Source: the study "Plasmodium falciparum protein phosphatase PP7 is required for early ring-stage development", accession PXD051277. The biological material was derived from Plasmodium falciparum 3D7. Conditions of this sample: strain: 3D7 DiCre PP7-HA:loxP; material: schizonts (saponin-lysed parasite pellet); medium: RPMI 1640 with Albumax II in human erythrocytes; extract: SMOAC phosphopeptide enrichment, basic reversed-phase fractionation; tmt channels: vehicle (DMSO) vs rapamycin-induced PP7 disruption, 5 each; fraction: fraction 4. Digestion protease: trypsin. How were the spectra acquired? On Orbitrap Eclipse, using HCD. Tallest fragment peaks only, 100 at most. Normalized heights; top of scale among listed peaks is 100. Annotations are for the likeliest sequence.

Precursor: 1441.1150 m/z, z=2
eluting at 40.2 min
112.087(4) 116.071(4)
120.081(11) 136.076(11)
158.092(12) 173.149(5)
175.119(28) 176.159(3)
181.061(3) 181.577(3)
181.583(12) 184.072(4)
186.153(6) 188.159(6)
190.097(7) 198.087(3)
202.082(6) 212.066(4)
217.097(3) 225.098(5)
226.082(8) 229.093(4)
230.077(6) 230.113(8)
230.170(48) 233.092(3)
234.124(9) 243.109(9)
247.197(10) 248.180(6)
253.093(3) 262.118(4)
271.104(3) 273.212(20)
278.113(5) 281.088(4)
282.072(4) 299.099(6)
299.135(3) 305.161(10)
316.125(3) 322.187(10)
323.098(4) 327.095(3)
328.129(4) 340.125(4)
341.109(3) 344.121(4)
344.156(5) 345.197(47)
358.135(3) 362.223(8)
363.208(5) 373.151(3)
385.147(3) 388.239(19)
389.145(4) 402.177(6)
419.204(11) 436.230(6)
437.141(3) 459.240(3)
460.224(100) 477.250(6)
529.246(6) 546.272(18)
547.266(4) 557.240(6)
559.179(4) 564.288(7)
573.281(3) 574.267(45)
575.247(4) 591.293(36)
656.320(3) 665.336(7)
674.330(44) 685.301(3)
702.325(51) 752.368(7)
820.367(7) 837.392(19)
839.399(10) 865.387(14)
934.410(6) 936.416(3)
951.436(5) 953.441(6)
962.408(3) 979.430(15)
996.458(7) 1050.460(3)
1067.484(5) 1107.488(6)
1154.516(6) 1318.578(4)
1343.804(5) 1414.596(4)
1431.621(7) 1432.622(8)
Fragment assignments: 175.12 [y1] | 322.19 [y2] | 436.23 [y3] | 564.29 [y4] | 665.34 [y5] | 752.37 [y6] | 839.40 [y7] | 953.44 [y8] | 1067.48 [y9] | 1154.52 [y10] | 1431.62 [y12] | 345.20 [b1] | 460.22 [b2] | 574.27 [b3] | 702.33 [b4] | 865.39 [b5] | 979.43 [b6] | 1107.49 [b7] | 158.09 [y1-NH3] | 305.16 [y2-NH3] | 419.20 [y3-NH3] | 547.27 [y4-NH3] | 936.42 [y8-NH3] | 1050.46 [y9-NH3] | 1414.60 [y12-NH3] | 557.24 [b3-NH3] | 685.30 [b4-NH3] | 962.41 [b6-NH3] | 546.27 [a3] | 674.33 [a4] | 837.39 [a5] | 951.44 [a6] | 184.07 [internal SN-H2O] | 202.08 [internal SN] | 229.09 [internal NN] | 230.08 [internal DN] | 230.11 [internal TQ] | 234.12 [internal NF-CO] | 243.11 [internal NQ] | 262.12 [internal NF] | 278.11 [internal YN] | 316.13 [internal SNN] | 344.12 [internal NND] | 344.16 [internal TQN] | 358.14 [internal DNQ] | 112.09 [imm R-NH3] | 120.08 [imm F] | 136.08 [imm Y] | 230.17 [intact tag] | 1432.62 [y12 M+1]
Shortlist:
1) (+229.16)-DDNQYNQNNDNYSNNSSTQNFR - 99%
Modifications: a TMT 6/10/11-plex tag on the N-terminus
Molecular formula: C113[13C]4H170N37[15N]O48
Precursor mass error: +0.7 ppm
Intensity explained: 69%
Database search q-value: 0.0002
Species: Plasmodium falciparum
Neutral mass: 2880.215 Da
Residues the ladder does not order: N8-D10, N11-Y12